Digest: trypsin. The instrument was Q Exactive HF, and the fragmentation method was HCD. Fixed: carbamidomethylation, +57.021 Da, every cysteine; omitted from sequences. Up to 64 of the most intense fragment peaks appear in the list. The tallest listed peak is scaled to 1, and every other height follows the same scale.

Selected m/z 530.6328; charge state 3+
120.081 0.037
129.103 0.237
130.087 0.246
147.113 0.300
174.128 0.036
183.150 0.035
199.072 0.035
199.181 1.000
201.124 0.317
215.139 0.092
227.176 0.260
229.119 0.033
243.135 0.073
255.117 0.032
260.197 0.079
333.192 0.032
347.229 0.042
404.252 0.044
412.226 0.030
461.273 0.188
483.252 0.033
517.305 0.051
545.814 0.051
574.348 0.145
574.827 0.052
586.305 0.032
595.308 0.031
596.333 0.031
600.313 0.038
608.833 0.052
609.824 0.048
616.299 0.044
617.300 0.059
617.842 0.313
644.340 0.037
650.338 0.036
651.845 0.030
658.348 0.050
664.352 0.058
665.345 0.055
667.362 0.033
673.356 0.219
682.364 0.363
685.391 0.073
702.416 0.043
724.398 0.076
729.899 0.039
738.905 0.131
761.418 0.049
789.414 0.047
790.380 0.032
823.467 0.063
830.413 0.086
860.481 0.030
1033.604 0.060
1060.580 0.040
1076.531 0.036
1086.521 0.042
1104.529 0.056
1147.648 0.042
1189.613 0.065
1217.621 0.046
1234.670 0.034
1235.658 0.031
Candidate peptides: unknown
Precursor neutral mass: 1588.877 Da